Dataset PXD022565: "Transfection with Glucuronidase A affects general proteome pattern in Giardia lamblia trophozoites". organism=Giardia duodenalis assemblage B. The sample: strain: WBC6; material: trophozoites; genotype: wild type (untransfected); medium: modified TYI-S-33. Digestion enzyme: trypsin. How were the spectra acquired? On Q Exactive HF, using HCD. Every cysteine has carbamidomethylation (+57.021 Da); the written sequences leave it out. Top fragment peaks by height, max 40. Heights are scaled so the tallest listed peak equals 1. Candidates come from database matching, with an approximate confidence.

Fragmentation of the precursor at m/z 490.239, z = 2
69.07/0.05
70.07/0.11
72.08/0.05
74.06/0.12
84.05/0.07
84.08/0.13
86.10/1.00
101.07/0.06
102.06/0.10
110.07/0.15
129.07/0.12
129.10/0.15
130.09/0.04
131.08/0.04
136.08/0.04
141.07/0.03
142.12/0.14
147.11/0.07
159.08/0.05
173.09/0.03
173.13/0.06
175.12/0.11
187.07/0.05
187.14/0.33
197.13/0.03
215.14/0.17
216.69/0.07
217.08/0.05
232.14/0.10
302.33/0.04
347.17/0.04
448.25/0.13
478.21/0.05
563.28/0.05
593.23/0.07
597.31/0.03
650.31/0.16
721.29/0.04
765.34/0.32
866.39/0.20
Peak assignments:
| m/z | ion |
|---|---|
| 175.12 | y1 +R |
| 448.25 | y4 +TAT |
| 563.28 | y5 +D |
| 650.31 | y6 +S |
| 765.34 | y7 +D |
| 866.39 | y8 +T |
| 215.14 | b2 +IT |
| 197.13 | b2-18 |
| 187.14 | a2 |
| 173.09 | internal TA |
| 217.08 | internal TD |
| 74.06 | immonium T |
| 86.10 | immonium L/I |
Best match: ITDSDTATR
Confidence: near certain, 99%
Other possibilities: none found
Modifications: none | Bond coverage: 6 of 8 | Residues the ladder does not order: T6-T8